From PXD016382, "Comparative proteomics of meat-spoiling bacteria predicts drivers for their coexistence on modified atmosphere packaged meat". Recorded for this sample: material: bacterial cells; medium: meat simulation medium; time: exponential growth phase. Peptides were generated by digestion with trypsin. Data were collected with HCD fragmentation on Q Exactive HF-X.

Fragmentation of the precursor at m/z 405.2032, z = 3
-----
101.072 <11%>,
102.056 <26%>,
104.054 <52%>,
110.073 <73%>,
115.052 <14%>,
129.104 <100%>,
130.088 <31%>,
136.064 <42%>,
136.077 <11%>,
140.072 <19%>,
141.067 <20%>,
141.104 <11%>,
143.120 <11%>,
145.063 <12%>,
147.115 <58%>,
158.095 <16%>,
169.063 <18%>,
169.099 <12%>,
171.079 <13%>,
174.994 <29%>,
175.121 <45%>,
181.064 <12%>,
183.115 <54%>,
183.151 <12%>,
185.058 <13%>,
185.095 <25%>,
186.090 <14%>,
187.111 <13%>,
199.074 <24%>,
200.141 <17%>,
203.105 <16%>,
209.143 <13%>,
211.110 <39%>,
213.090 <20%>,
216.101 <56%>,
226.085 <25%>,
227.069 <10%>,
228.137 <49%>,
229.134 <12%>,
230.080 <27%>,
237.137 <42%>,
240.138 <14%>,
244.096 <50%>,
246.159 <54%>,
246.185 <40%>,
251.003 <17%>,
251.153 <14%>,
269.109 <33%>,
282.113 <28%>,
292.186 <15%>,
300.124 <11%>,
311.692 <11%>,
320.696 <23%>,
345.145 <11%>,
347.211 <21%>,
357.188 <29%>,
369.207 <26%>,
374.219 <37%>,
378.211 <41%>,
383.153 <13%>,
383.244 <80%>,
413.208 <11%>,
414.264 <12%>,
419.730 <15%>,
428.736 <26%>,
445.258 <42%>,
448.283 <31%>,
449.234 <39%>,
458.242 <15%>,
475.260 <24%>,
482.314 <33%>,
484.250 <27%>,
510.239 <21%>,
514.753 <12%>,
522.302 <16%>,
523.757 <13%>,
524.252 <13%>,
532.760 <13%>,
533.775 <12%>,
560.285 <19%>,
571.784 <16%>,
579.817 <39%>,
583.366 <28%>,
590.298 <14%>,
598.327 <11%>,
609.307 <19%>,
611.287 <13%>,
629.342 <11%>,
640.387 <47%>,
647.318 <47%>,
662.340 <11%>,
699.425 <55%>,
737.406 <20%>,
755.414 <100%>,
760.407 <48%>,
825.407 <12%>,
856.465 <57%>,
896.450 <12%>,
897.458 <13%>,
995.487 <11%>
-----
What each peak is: 101.072 Imm-Q, 104.054 Imm-M, 110.073 Imm-H, 158.095 a_2, 169.063 b_2-17, 175.121 y_1, 186.090 b_2, 229.134 y_2-17, 246.159 y_2, 357.188 y_3-17, 374.219 y_3, 383.153 internal NMH, 445.258 y_4, 449.234 y_8^2+, 514.753 y_9^2+, 560.285 y_5, 571.784 y_10^2+, 647.318 y_6, 760.407 y_7, 897.458 y_8
Proposed sequence: ANMHLSDAQAR (0.99)
Mods: none; Formula: C48H80N18O17S; Calculated monoisotopic mass: 1212.5670 Da; Explained intensity: 23%; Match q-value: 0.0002; Precursor neutral mass: 1212.588 Da